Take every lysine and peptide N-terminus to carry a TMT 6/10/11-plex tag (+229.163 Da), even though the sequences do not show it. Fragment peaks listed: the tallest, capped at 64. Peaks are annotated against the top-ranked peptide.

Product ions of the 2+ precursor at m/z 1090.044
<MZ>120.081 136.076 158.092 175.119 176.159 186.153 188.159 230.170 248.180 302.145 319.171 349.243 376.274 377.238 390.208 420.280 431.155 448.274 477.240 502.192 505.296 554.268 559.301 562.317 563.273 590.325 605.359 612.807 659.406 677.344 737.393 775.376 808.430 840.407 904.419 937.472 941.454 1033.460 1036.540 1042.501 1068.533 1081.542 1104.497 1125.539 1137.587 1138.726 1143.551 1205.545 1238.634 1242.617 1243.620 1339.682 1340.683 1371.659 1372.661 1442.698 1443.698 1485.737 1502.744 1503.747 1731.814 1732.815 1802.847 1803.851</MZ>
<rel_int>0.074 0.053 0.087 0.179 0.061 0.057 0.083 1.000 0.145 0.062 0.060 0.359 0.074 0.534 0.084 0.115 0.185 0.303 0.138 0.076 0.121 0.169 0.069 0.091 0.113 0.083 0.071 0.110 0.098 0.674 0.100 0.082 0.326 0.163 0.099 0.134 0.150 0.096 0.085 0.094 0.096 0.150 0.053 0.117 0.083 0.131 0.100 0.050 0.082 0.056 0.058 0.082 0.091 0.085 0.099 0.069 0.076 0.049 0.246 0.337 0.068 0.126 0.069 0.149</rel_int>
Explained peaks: 120.08 immonium F | 136.08 immonium Y | 158.09 y1-NH3 | 175.12 y1 | 230.17 cleaved tag | 302.15 y3-NH3 | 319.17 y3 | 349.24 a1 | 377.24 b1 | 390.21 y4 | 420.28 a2 | 448.27 b2 | 477.24 y5 | 505.30 b3 | 562.32 b4 | 590.33 y6 | 677.34 b5 | 737.39 y7 | 808.43 y8 | 840.41 b6 | 937.47 y9 | 941.45 b7 | 1036.54 y10 | 1042.50 b8 | 1125.54 b9-H2O | 1137.59 y11 | 1143.55 b9 | 1238.63 y12 | 1242.62 b10 | 1243.62 b10 M+1 | 1339.68 y13 | 1340.68 y13 M+1 | 1371.66 b11 | 1372.66 b11 M+1 | 1442.70 b12 | 1443.70 b12 M+1 | 1502.74 y14 | 1503.75 y14 M+1 | 1731.81 y17 | 1732.82 y17 M+1 | 1802.85 y18 | 1803.85 y18 M+1
Sequences that fit:
#1 FAGGDYTTTVEAFISASGR (confident)
Chemical formula: C94[13C]4H148N23[15N]O32
Calculated mass: 2178.0796 Da
Intensity explained: 77%
Bond coverage: 17 of 18
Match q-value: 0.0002
Residues whose order the peaks leave open: S17-G18

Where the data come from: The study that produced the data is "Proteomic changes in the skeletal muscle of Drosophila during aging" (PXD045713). Taxon: Drosophila melanogaster. The sample: run type: fraction series; strain: w1118; material: thorax (skeletal muscle), male; mixed conditions: age 1 week and 8 weeks; fraction: 1. The proteins underwent trypsin digestion. Acquisition details: instrument Orbitrap Fusion, fragmentation HCD.